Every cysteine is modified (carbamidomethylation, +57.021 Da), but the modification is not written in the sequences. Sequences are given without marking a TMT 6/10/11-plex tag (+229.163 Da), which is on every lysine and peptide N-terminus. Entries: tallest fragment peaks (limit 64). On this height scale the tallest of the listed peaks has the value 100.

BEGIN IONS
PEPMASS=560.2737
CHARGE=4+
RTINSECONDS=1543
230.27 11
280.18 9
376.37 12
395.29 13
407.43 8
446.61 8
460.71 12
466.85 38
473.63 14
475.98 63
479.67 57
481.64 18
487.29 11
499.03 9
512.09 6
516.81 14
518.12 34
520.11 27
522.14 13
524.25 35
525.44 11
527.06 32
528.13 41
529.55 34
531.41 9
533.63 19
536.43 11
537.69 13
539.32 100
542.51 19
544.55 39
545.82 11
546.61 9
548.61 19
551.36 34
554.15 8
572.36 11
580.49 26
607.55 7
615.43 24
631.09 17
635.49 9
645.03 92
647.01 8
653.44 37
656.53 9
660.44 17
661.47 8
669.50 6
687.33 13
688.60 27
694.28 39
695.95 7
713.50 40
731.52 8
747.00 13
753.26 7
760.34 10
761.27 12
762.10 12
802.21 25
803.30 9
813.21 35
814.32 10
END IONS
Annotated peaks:
* 395.29 = y3
* 524.25 = y4
* 653.44 = y5
* 813.21 = y6
* 407.43 = y6++
* 479.67 = y9+++
* 518.12 = y10+++
* 487.29 = b2
* 687.33 = b4
* 802.21 = b5
* 580.49 = b6++
* 645.03 = b7++
* 713.50 = b8++
* 529.55 = b9+++
* 475.98 = y7++ or b8+++
* 525.44 = y4 13C
* 803.30 = b5 13C
* 814.32 = y6 13C
Putative IDs: {"AWAEDKEHCEEYGR": 0.99}
Mods: only the fixed ones | Precursor error: +3.6 ppm | Bonds covered: 9 of 13 | Organism: Homo sapiens | Residues whose order the peaks leave open: A1-W2, A3-E4, Y12-R14

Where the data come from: The biological material was derived from Homo sapiens. Recorded for this sample: run type: fraction series; material: hiPSC-derived pancreatic endocrine cells and adult pancreatic islets (mixed in TMT pool); extract: basic pH reversed-phase peptide fraction. Cleavage enzyme: trypsin. Fragmentation: CID; instrument: Orbitrap Fusion. Fragment tolerance: 0.5 m/z.